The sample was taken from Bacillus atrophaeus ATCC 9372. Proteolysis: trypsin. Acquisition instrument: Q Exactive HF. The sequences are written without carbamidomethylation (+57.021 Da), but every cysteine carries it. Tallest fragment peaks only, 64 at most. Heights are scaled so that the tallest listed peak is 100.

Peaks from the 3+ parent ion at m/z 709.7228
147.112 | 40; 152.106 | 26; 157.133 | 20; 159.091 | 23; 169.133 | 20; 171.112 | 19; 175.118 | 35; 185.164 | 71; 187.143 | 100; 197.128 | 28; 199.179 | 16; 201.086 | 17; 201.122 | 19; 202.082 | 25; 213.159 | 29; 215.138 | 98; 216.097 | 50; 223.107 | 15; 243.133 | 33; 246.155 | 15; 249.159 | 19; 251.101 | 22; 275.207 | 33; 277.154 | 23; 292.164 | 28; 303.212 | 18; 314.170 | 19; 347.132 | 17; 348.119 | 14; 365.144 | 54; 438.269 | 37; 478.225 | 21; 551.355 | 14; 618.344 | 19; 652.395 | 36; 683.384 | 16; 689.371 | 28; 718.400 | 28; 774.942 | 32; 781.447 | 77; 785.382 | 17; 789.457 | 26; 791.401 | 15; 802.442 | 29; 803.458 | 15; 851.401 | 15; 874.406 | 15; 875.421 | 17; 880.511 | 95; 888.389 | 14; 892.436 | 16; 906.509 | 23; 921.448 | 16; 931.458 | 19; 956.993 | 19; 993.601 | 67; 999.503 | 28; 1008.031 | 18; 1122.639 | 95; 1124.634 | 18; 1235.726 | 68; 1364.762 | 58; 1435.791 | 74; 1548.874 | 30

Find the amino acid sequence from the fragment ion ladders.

The precursor at m/z 709.7228, charge 3+, has a neutral mass of 2126.147 Da.

Start at 19.018 (water plus a proton) and follow the y series from the C-terminus:
y1 147.112: +128.094 = K
y2 275.207: +128.095 = K
y3 438.269: +163.062 = Y
y4 551.355: +113.086 = L/I
y5 652.395: +101.040 = T
y6 781.447: +129.052 = E
y7 880.511: +99.064 = V
y8 993.601: +113.090 = L/I
y9 1122.639: +129.038 = E
y10 1235.726: +113.087 = L/I
y11 1364.762: +129.036 = E
y12 1435.791: +71.029 = A
y13 1548.874: +113.083 = L/I
Subtract the last y ion from the whole peptide (MH+): 578.28 = residues left unassigned

b ions, from the N-terminus, starting at a proton (1.007):
b2 215.138: +214.131 = a gap consistent with L/I + T
b? 892.436: +677.298 = residues left unassigned

b 215.138 plus y 1548.874 differs from the neutral mass plus two protons by 364.15 = residues left unassigned

From these steps alone: <gap 214.131><gap 364.15>LAELELVETLYKK. Read L as L or I.

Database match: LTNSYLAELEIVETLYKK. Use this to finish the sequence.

LT weighs 214.132, for the gap of 214.131.
NSY weighs 364.138, for the gap of 364.15.
Total: 2126.151 Da calculated, 2126.147 Da from the precursor.

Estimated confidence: 0.99
Labelled peaks: y(1) = 147.112, int IV-CO = 185.164, a(2) = 187.143, b(2)-H2O = 197.128, int AE = 201.086, int NS = 202.082, int IV = 213.159, b(2) = 215.138, int TN = 216.097, int SY-CO = 223.107, int EL = 243.133, int YL-CO = 249.159, int SY = 251.101, y(2) = 275.207, int YL = 277.154, int YK = 292.164, int LAE = 314.170, int NSY-H2O = 347.132, int NSY = 365.144, y(3) = 438.269, int NSYL = 478.225, y(4) = 551.355, y(5) = 652.395, y(12)++ = 718.400, y(13)++ = 774.942, y(6) = 781.447, b(8)-NH3 = 875.421, y(7) = 880.511, b(8) = 892.436, y(8) = 993.601, y(9) = 1122.639, y(10) = 1235.726, y(11) = 1364.762, y(12) = 1435.791, y(13) = 1548.874